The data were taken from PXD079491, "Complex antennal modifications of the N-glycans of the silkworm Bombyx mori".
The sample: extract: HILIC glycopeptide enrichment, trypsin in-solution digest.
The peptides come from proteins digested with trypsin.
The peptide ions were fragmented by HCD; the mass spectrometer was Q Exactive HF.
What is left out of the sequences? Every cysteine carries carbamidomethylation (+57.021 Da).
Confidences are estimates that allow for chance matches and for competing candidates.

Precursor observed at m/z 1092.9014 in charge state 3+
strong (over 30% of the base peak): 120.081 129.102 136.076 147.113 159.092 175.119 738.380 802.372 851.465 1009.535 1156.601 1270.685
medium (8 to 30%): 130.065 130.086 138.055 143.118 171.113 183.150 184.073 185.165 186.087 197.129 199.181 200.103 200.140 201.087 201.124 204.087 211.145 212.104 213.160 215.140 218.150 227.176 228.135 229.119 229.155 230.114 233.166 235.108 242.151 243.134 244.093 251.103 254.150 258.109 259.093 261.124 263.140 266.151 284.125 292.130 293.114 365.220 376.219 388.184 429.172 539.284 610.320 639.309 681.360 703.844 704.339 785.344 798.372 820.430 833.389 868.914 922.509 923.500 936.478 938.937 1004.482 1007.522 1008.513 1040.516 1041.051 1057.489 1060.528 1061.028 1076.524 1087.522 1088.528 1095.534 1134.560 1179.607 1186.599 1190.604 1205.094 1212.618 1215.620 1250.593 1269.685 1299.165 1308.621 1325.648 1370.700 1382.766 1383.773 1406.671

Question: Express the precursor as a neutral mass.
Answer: Result 3275.682 Da; calc: (m/z − 1.00728) × 3.

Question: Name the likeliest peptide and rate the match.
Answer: AENNPIYGPFFGVMGAASAIIFSALGAAYGTAK
How sure: 99%

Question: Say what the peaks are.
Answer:
- 120.08: imm F
- 129.10: y1-H2O
- 130.09: y1-NH3
- 136.08: imm Y
- 143.12: internal LG-CO
- 147.11: y1
- 171.11: internal LG
- 183.15: internal PI-CO
- 199.18: internal II-CO
- 200.10: internal GAA
- 200.14: y2-H2O
- 201.09: b2
- 201.12: y2-NH3
- 211.15: internal PI
- 212.10: internal NP
- 218.15: y2
- 227.18: internal II
- 230.11: internal AAS
- 235.11: internal FS
- 242.15: internal ALG
- 244.09: internal EN
- 292.13: internal AYG
- 376.22: y4
- 429.17: b4
- 539.28: y5
- 610.32: y6
- 639.31: b6
- 681.36: y7
- 738.38: y8
- 785.34: b7-NH3
- 802.37: b7
- 851.47: y9
- 922.51: y10
- 1009.54: y11
- 1156.60: y12
- 1250.59: b11
- 1269.69: y13
- 1270.69: y13 isotope
- 1382.77: y14
- 1383.77: y14 isotope
- 1406.67: b13

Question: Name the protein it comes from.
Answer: V-type proton ATPase proteolipid subunit (VATPc, Q1HQ99), residues 2 to 34.

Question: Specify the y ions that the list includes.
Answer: y1, y2, y4, y5, y6, y7, y8, y9, y10, y11, y12, y13 and y14.

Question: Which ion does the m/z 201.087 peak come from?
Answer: The peak at m/z 201.087 comes from b2, that is, the first 2 residues (AE), charge 1+.